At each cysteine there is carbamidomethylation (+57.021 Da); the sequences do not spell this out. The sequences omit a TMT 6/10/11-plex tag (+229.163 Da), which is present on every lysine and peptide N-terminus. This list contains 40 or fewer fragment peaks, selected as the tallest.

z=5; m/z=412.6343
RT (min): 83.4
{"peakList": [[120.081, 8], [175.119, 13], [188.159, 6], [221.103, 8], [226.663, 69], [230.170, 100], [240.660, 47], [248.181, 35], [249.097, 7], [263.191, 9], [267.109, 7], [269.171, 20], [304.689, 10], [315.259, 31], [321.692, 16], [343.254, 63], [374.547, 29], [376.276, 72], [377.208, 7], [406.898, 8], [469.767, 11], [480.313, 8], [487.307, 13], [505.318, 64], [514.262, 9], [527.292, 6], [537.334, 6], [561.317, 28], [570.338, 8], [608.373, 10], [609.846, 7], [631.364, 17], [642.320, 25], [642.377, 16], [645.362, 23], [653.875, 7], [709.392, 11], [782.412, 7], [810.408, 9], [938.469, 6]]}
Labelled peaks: [(376.276, "y1"), (505.318, "y2"), (642.377, "y3"), (321.692, "y3^2"), (469.767, "y6^2"), (343.254, "b1"), (480.313, "b2"), (240.660, "b2^2"), (537.334, "b3"), (269.171, "b3^2"), (608.373, "b4"), (304.689, "b4^2"), (561.317, "b8^2"), (374.547, "b8^3"), (609.846, "b9^2"), (406.898, "b9^3"), (645.362, "b10^2"), (709.392, "b11^2"), (487.307, "y2-18"), (377.208, "y4-17^2"), (315.259, "a1"), (249.097, "internal HE-18"), (267.109, "internal HE"), (514.262, "internal IERD"), (230.170, "whole tag")]
Matches:
1) LHGAIERDPAQHEK [high, 99%]
Precursor error: -1.2 ppm
From protein: SWI/SNF-related matrix-associated actin-dependent regulator of chromatin subfamily E member 1-related (HMG20B, Q9P0W2)
Position in protein: 287-300

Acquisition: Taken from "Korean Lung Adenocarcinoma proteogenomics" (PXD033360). Sample source (organism): Homo sapiens. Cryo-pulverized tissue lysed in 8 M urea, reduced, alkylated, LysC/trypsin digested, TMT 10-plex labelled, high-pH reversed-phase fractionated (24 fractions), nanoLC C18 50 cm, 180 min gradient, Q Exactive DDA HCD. Digested with trypsin. These are HCD spectra acquired on Q Exactive.